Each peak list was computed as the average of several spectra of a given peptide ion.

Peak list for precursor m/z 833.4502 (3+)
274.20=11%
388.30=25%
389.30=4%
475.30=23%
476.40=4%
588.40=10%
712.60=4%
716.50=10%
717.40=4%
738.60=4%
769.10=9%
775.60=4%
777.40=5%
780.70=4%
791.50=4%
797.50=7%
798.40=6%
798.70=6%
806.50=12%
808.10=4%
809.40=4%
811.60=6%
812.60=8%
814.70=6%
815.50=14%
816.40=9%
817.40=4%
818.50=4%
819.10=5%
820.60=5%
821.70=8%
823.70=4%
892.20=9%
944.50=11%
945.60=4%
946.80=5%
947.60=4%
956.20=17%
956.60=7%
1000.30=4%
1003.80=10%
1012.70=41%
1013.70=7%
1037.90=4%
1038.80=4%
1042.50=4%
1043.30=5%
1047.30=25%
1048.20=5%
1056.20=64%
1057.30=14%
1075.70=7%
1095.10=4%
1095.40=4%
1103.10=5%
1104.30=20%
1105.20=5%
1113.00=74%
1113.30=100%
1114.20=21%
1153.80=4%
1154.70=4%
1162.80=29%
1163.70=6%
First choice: YGAQLSHIQGVISSIEVQLSNVR (confidence 0.99)
Elemental formula: C109H180N32O35
Theoretical neutral mass: 2497.3289 Da
Intensity explained: 61%
Backbone bonds with an ion: 9 of 22
Protein match: Keratin, type I cytoskeletal 19 (Krt19, Q63279)
Location: 334-356
Organism: Rattus norvegicus
Order taken from the database: Y1-V11, I12-I15
Marked peaks: {"274.20": "y(2)", "388.30": "y(3)", "389.30": "y(3) iso1", "475.30": "y(4)", "476.40": "y(4) iso1", "588.40": "y(5)", "716.50": "y(6)", "717.40": "y(6) iso1", "769.10": "b(15)-H2O^2", "797.50": "y(7)-H2O", "815.50": "y(7)", "816.40": "y(7) iso1", "892.20": "b(17)^2", "944.50": "y(8)", "945.60": "y(8) iso1", "956.20": "b(18)^2", "1003.80": "b(19)-H2O^2", "1012.70": "b(19)^2", "1047.30": "b(20)-H2O^2", "1056.20": "b(20)^2", "1104.30": "y(20)^2 or b(21)-H2O^2", "1113.30": "b(21)^2", "1154.70": "b(11)", "1162.80": "b(22)^2"}

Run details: Taxonomy: Rattus norvegicus. Peptides were fragmented with CID. Fragment tolerance: 0.5 m/z.